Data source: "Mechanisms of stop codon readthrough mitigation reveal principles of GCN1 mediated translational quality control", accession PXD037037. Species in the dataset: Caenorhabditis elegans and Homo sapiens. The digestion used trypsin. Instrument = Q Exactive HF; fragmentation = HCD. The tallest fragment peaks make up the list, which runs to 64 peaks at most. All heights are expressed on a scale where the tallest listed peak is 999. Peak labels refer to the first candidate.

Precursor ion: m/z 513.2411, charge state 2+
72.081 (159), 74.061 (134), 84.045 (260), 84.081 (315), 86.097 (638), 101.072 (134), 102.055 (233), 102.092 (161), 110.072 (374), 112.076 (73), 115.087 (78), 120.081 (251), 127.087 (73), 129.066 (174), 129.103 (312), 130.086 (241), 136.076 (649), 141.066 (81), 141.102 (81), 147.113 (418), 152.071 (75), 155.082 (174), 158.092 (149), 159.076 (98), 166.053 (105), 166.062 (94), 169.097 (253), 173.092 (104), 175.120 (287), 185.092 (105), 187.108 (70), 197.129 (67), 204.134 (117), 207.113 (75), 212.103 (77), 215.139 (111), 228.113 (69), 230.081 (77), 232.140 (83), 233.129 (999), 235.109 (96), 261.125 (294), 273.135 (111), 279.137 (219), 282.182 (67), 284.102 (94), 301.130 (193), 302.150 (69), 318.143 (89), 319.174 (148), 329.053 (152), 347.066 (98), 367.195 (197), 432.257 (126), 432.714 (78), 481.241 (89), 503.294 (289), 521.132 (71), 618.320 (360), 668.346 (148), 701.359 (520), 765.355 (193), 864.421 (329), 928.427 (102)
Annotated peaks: 86.097 imm L/I, 136.076 imm Y, 158.092 y1-NH3, 175.120 y1, 232.140 y2, 233.129 a2, 261.125 b2, 302.150 y3-NH3, 319.174 y3, 432.257 y4, 481.241 precursor-CH4SO++, 503.294 y5, 618.320 y6, 701.359 y7-CH4SO, 765.355 y7, 864.421 y8-CH4SO, 928.427 y8
Best match: PYM(+15.99)DAISGR - confident
Molecular formula: C43H68N12O15S
Backbone bonds with an ion: 8 of 8
From protein: Spectrin alpha chain (spc-1, Q21408)
Organism: Caenorhabditis elegans
Residues whose order the peaks leave open: none